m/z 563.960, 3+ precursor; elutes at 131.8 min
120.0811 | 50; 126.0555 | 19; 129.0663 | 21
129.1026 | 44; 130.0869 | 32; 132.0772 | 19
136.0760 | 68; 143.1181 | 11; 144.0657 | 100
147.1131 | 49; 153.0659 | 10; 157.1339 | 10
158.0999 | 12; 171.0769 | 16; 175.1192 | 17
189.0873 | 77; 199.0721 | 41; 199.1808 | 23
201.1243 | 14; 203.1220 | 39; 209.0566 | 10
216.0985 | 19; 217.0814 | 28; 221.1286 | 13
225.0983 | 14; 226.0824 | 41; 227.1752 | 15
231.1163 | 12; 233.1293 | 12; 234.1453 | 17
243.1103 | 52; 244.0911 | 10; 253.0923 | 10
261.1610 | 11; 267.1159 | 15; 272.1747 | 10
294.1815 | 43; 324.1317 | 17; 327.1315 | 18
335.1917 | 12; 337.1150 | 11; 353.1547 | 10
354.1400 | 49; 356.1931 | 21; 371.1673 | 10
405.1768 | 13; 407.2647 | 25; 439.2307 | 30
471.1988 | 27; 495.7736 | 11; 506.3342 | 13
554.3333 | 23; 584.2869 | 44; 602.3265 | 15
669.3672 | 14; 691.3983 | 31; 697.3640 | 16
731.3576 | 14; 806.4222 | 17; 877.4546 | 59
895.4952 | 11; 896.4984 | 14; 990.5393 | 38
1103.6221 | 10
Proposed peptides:
  DTQNQLIADHFLFK (confidence 0.99)
Formula: C77H116N20O23 | Calculated mass: 1688.8522 Da | Explained intensity: 44% | Bonds covered: 10 of 13 | Taxon: Caenorhabditis elegans | Order not fixed by the main ion series: D1-T2, Q3-Q5
Fragment ions: imm F = 120.0811, y(1)-H2O = 129.1026, y(1)-NH3 = 130.0869, y(1) = 147.1131, a(2) = 189.0873, b(2)-H2O = 199.0721, b(2) = 217.0814, y(2) = 294.1815, int. ADH = 324.1317, b(3)-H2O = 327.1315, int. NQL = 356.1931, int. QNQ = 371.1673, y(3) = 407.2647, y(7)(2+) = 439.2307, int. ADHF = 471.1988, y(8)(2+) = 495.7736, y(4) = 554.3333, y(5) = 691.3983, y(6) = 806.4222, y(7) = 877.4546, y(8) = 990.5393, y(9) = 1103.6221

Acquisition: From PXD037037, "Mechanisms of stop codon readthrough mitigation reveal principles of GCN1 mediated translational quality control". Species listed for the study: Caenorhabditis elegans and Homo sapiens. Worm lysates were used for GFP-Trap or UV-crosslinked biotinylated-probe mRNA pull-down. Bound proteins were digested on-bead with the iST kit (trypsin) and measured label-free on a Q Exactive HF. Digestion of the proteins employed trypsin. Measured on Q Exactive HF (HCD).